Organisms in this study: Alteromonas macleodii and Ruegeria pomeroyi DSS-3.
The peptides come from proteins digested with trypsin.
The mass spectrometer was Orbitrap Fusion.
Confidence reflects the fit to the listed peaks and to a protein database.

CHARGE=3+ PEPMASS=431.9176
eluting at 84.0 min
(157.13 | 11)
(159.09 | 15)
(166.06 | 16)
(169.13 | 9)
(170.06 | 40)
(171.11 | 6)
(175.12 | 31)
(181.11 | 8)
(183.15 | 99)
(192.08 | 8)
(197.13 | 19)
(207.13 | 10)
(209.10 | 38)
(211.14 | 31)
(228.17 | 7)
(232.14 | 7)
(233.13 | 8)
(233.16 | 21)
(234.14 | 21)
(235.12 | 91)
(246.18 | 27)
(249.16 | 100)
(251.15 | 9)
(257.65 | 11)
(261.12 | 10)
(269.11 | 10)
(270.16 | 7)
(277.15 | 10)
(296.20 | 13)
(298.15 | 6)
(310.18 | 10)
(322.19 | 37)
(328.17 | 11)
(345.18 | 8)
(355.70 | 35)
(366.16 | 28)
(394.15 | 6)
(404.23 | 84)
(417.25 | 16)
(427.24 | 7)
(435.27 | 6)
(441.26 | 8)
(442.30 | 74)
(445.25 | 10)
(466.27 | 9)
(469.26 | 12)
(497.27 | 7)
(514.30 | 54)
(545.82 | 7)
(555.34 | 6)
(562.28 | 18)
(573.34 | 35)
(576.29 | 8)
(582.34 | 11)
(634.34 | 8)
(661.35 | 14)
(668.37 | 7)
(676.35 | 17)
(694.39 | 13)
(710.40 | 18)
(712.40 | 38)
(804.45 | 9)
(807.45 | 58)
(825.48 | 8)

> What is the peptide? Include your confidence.
IYPLPHMPVVK (prob. 99%)

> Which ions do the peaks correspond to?
249.16 [a2] | 404.23 [y7^2] | 442.30 [y4] | 807.45 [y7] | 355.70 [y6^2] | 573.34 [y5] | 366.16 [internal-PHM] | 246.18 [y2] | 710.40 [y6] | 562.28 [internal-PHMPV] | 661.35 [internal-PHMPVV] | 296.20 [internal-PVV] | 328.17 [internal-MPV] | 445.25 [internal-PLPH] | 277.15 [b2] | 576.29 [internal-PLPHM] | 228.17 [y2-H2O] | 427.24 [internal-MPVV]
Apparently also in the isolation window: FIAHLPTPLER (3+, m/z 431.92): 175.12 [y1] | 417.25 [y3] | 469.26 [b4] | 514.30 [y4] | 582.34 [b5] | 712.40 [y6] | 825.48 [y7]